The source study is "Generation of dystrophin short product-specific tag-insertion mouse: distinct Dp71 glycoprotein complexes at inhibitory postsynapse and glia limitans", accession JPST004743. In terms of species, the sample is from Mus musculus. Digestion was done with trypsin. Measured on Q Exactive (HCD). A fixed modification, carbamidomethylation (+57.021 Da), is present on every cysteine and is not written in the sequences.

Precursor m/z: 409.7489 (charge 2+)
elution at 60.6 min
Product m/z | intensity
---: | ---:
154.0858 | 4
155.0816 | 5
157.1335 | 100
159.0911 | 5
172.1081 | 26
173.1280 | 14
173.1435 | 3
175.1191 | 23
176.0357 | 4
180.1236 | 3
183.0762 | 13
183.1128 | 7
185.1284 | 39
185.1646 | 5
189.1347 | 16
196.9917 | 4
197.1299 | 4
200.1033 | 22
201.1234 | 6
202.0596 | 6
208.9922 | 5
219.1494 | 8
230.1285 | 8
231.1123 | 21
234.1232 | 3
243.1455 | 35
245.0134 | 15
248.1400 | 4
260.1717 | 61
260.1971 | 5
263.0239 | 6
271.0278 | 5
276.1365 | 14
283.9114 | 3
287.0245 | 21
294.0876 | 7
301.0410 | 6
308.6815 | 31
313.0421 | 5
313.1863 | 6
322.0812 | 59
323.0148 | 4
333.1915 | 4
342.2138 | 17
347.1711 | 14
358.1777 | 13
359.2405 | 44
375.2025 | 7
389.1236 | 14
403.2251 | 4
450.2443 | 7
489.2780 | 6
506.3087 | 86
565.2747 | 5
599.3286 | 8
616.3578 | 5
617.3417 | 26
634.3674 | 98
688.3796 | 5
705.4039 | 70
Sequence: LAQFVAR(+14.02)
Assignment confidence: 90%
Calculated mass: 817.4810 Da
Error: +2.7 ppm
Explained intensity: 65%
Cleavages seen: 6 of 6
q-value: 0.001
Protein match: Calcium homeostasis endoplasmic reticulum protein (Cherp, Q8CGZ0)
Protein positions: 19-25
Protein's organism: Mus musculus
Neutral mass: 817.483 Da
Peak labels: 157.13 is a2; 172.11 is y1-17; 185.13 is b2; 189.13 is y1; 200.10 is int AQ; 243.15 is y2-17; 248.14 is int QF-28; 260.17 is y2; 276.14 is int QF; 313.19 is b3; 342.21 is y3-17; 347.17 is int AQF; 359.24 is y3; 375.20 is int QFV; 489.28 is y4-17; 506.31 is y4; 617.34 is y5-17; 634.37 is y5; 688.38 is y6-17; 705.40 is y6